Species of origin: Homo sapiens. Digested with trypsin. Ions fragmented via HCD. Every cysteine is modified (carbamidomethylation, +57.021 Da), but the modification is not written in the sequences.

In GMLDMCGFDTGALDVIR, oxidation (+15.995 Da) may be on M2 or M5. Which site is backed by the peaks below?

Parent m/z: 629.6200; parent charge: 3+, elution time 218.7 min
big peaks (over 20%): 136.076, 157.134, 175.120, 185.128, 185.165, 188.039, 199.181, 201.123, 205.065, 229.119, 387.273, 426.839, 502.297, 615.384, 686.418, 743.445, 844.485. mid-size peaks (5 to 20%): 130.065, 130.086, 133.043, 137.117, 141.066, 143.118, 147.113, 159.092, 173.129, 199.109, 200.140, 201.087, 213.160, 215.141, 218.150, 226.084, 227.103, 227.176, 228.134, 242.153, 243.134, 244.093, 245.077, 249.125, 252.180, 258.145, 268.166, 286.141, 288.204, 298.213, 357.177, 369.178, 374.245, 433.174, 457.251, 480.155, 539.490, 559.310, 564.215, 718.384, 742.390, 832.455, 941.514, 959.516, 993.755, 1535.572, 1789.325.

Assigned site M2: GM[Oxidation]LDMCGFDTGALDVIR. When tested against b_2 at 205.065 and b_4 at 433.174, the placement at M2 holds and the placement at M5 does not.

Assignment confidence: firm
Identified fragments: [(133.04, "imm. C(cam)"), (141.07, "b_2-CH4SO"), (175.12, "y_1"), (205.07, "b_2"), (242.15, "internal GAL"), (288.20, "y_2"), (357.18, "internal GALD"), (369.18, "b_4-CH4SO"), (387.27, "y_3"), (433.17, "b_4"), (480.16, "internal CGFD"), (502.30, "y_4"), (564.22, "b_5"), (615.38, "y_5"), (686.42, "y_6"), (743.45, "y_7"), (844.49, "y_8"), (941.51, "y_9-H2O"), (959.52, "y_9")]